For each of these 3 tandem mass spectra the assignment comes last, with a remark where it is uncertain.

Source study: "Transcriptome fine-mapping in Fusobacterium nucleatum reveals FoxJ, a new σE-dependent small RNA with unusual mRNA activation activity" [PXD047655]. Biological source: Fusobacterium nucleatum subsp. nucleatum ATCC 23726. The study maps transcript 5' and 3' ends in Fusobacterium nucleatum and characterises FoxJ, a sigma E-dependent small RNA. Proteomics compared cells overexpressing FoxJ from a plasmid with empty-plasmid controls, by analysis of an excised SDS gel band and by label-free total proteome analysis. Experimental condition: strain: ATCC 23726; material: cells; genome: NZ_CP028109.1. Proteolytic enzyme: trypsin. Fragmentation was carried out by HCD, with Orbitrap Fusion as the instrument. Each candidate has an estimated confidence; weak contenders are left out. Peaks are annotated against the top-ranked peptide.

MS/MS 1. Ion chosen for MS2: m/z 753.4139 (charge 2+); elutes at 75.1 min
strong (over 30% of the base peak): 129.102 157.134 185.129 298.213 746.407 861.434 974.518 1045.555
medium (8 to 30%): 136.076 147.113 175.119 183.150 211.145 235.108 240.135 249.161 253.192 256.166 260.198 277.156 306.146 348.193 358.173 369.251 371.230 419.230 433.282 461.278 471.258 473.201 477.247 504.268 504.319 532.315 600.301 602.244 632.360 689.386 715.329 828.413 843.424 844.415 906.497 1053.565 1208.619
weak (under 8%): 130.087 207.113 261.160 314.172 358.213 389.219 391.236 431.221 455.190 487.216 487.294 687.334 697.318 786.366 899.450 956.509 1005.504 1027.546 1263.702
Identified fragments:
129.102  y1-H2O
130.087  y1-NH3
136.076  imm. Y
147.113  y1
157.134  a2
185.129  b2
207.113  YA-CO internal
235.108  YA internal
249.161  LY-CO internal
260.198  y2
277.156  LY internal
298.213  b3
348.193  LYA internal
358.173  N[Deamidated]GGK internal
371.230  y3-H2O
431.221  y8(2+)
433.282  a4
461.278  b4
504.268  y4
504.319  a5
532.315  b5
632.360  y5
689.386  y6
746.407  y7
843.424  y8-H2O
844.415  y8-NH3
861.434  y8
956.509  y9-H2O
974.518  y9
1027.546  y10-H2O
1045.555  y10
1208.619  y11
Interpretation: ALLYAIN[Deamidated]GGKDELK [0.50]; else ALLYAIN[Deamidated]GGKDEIK [0.50]
Mass alone cannot separate the I and L versions.

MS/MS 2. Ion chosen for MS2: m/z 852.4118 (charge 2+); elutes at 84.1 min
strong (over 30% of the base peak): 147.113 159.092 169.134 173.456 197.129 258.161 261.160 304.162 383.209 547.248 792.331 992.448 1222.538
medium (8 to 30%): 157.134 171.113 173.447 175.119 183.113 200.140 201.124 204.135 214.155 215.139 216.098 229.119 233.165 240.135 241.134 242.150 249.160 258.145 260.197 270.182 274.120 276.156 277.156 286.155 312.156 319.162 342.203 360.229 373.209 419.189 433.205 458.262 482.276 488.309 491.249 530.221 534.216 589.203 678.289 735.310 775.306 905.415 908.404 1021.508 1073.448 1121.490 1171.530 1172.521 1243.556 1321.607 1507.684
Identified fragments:
147.113  y1
159.092  imm. W
169.134  a2
171.113  IG internal
183.113  VT-H2O internal
197.129  b2
201.124  VT internal
204.135  y2
240.135  SIG-H2O internal
258.145  SIG internal
258.161  VW-CO internal
286.155  VW internal
319.162  y3
383.209  b3
433.205  y4
482.276  b4
530.221  y5-NH3
547.248  y5
678.289  y6
735.310  y7
775.306  y8-NH3
792.331  y8
905.415  y9
992.448  y10
1121.490  y11
1222.538  y12
1321.607  y13
1507.684  y14
Interpretation: PVWVTESIGGMNNDGK [0.99]
Precursor mass error: +6.2 ppm
From protein: Formate acetyltransferase (pflB, D5RDZ7)
Protein's organism: Fusobacterium nucleatum

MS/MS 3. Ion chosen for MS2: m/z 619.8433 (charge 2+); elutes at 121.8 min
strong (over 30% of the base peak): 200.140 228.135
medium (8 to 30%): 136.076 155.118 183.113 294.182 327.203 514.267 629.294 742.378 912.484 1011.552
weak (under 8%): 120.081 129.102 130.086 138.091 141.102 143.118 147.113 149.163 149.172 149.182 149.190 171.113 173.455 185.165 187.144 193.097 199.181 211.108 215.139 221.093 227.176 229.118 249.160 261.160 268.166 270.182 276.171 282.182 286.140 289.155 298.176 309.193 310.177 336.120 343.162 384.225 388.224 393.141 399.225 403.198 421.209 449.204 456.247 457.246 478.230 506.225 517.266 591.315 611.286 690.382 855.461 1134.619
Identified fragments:
120.081  imm. F
129.102  y1-H2O
130.086  y1-NH3
136.076  imm. Y
143.118  GL-CO internal
147.113  y1
171.113  GL internal
193.097  GY-CO internal
199.181  LL-CO internal
200.140  a2
211.108  b2-NH3
221.093  GY internal
227.176  LL internal
228.135  b2
229.118  LD internal
270.182  LVG internal
276.171  y2-H2O
286.140  LDG internal
294.182  y2
309.193  b3-H2O
310.177  b3-NH3
327.203  b3
336.120  DGY internal
384.225  b4
399.225  GLLD internal
449.204  LDGY internal
457.246  y3
514.267  y4
611.286  y5-H2O
629.294  y5
742.378  y6
855.461  y7
912.484  y8
1011.552  y9
Interpretation: NLVGLLDGYFK [0.99]
Precursor mass error: +1.1 ppm
From protein: Formate acetyltransferase (pflB, D5RDZ7)
Protein's organism: Fusobacterium nucleatum